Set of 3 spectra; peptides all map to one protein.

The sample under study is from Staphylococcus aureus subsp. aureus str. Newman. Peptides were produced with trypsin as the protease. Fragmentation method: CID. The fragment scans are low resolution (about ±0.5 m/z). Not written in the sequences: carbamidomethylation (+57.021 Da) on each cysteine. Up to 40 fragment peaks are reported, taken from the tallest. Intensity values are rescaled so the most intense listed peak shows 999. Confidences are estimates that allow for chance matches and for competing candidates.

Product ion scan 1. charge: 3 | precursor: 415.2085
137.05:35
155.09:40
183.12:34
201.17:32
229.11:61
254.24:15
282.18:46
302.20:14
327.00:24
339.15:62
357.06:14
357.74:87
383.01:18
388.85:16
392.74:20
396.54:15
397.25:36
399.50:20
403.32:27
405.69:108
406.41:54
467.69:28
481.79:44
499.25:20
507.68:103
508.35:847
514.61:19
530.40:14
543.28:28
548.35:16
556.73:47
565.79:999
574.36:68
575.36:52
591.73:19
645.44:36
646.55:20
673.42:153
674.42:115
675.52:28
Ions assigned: 282.18 = y2, 357.74 = y5²⁺, 508.35 = y7²⁺, 565.79 = y8²⁺, 229.11 = b2, 481.79 = b7²⁺, 397.25 = b3-H2O, 201.17 = a2
First choice: IDWDR[Label:13C(6)15N(4)]EHPR[Label:13C(6)15N(4)] (prob. 98%)

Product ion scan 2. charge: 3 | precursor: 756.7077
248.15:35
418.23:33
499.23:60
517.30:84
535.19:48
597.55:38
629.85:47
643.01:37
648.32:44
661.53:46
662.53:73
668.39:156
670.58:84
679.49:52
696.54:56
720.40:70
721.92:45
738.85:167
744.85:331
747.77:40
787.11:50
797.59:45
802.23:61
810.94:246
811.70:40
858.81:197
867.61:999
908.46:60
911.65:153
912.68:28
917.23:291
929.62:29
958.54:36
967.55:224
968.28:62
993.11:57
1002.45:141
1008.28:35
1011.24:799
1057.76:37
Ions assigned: 597.55 = y5, 696.54 = y6, 797.59 = y7, 911.65 = y8, 810.94 = y14²⁺, 867.61 = y15²⁺, 917.23 = y16²⁺, 967.55 = y17²⁺, 1011.24 = y18²⁺, 248.15 = b2, 648.32 = b6, 929.62 = b8, 629.85 = b11²⁺, 787.11 = b14²⁺, 1008.28 = b18²⁺, 1057.76 = b19²⁺, 858.81 = y15-H2O²⁺, 418.23 = b4-H2O, 517.30 = b5-H2O, 670.58 = y12²⁺ or b12-H2O²⁺, 1002.45 = y18-H2O²⁺ or y18-NH3²⁺, 912.68 = y8 M+1
First choice: SCSTVIDR[Label:13C(6)15N(4)]PMTVNTVNNDVK[Label:13C(6)15N(2)] (prob. 99%)

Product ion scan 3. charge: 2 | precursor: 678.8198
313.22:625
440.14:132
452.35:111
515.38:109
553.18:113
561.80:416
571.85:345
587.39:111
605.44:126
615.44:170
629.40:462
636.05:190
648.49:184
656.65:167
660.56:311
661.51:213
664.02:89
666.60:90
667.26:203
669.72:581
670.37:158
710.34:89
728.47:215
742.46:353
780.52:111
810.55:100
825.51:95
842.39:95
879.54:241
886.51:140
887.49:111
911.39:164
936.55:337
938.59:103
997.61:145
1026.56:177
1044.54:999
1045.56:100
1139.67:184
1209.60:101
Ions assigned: 313.22 = y2, 515.38 = y4, 629.40 = y5, 742.46 = y6, 879.54 = y7, 936.55 = y8, 561.80 = y9²⁺, 1209.60 = y10, 605.44 = y10²⁺, 615.44 = b5, 728.47 = b6, 842.39 = b7, 1044.54 = b9, 710.34 = b6-H2O, 825.51 = b7-NH3, 1026.56 = b9-H2O, 669.72 = precursor-H2O²⁺, 1045.56 = b9 M+1
First choice: FSWGHINSDQR[Label:13C(6)15N(4)] (prob. 99%)

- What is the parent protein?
  Putative formate dehydrogenase SAV2309 (SAV2309, Q931G2).

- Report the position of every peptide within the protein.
  SCSTVIDRPMTVNTVNNDVK (62-81), IDWDREHPR (168-176), FSWGHINSDQR (304-314).

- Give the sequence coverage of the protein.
  40 of 984 residues, which is 4%.